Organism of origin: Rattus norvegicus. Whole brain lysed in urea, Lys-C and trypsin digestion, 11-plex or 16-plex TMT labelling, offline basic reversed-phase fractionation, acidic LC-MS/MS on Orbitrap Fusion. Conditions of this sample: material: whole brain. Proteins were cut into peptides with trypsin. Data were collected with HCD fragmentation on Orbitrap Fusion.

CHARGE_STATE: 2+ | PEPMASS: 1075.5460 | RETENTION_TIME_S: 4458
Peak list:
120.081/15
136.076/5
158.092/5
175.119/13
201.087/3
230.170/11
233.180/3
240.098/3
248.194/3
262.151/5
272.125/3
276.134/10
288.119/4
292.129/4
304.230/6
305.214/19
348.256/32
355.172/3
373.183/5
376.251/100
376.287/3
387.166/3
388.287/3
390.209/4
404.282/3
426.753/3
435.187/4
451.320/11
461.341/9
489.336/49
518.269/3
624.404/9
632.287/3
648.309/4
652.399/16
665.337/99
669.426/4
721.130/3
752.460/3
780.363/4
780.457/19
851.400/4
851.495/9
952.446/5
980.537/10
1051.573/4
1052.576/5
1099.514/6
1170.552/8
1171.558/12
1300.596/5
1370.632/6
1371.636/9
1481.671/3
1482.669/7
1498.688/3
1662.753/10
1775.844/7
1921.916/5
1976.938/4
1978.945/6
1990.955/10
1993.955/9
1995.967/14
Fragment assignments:
mz,ion
175.119,y1 +R
262.151,y2 +S
390.209,y3 +Q
518.269,y4 +Q
665.337,y5 +F
780.363,y6 +D
851.400,y7 +A
952.446,y8 +T
1099.514,y9 +F
1170.552,y10 +A
1370.632,y12 +AE
1498.688,y13 +Q
376.251,b1 +[TMTpro]-A
489.336,b2 +L
652.399,b3 +Y
780.457,b4 +Q
851.495,b5 +A
980.537,b6 +E
1051.573,b7 +A
158.092,y1-17
373.183,y3-17
648.309,y5-17
1481.671,y13-17
348.256,a1
461.341,a2
624.404,a3
752.460,a4
201.087,internal AE
272.125,internal AEA
276.134,internal FQ
288.119,internal TAD
292.129,internal YQ
435.187,internal FTAD
120.081,Imm-F
136.076,Imm-Y
305.214,intact tag
1052.576,b7 iso1
1371.636,y12 iso1
Shortlist:
1) [TMTpro]-ALYQAEAFTADFQQSR | very high
Modified residues: a TMTpro tag on the N-terminus
Mass error: +0.5 ppm
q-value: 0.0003
Neutral mass: 2149.077 Da
Residues whose order the peaks leave open: none